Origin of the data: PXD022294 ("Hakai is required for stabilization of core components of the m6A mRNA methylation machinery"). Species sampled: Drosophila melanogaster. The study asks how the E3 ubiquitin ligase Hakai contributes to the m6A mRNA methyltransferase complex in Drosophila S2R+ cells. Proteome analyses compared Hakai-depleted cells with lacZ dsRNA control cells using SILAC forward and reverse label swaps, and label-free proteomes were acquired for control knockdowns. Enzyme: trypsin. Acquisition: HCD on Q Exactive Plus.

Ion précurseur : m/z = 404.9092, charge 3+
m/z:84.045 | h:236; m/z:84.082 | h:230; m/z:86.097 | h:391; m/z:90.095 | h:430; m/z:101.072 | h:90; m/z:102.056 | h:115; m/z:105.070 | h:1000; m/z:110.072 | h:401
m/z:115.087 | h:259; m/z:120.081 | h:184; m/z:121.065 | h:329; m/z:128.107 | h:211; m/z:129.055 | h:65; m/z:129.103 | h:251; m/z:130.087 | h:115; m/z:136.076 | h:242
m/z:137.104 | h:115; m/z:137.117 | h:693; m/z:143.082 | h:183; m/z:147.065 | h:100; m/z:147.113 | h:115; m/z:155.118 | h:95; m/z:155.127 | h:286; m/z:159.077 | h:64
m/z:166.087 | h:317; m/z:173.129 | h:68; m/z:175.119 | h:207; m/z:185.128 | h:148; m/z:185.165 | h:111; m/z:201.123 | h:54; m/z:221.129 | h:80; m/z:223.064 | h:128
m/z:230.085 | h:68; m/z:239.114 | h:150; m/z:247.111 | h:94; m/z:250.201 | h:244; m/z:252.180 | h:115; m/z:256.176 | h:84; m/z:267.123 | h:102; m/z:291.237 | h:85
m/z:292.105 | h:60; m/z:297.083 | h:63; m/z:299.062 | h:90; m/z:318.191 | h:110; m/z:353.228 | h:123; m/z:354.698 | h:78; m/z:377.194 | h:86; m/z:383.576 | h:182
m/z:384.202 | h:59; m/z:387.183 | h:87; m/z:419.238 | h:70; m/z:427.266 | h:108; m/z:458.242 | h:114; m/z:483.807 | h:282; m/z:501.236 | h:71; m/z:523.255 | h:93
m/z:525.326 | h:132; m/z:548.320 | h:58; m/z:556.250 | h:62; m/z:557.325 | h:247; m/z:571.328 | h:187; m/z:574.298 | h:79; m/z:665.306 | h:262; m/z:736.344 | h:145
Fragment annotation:
y1 155.13
y2 256.18
y3 353.23
y7++ 427.27
y8++ 483.81
y9++ 557.33
b2 247.11
y1-H2O 137.12
y9-CH4SO++ 525.33
y9-H2O++ 548.32
precursor-CH4SO+++ 383.58
imm. Q-NH3 84.05
imm. L/I 86.10
imm. Q 101.07
imm. H 110.07
First choice: VM[Oxidation]IVQHK[Label:13C(6)15N(2)]PTK[Label:13C(6)15N(2)]
Certainty: likely, 75%
Alternatives: other (long shot, 25%)
Neutral mass: 1211.706 Da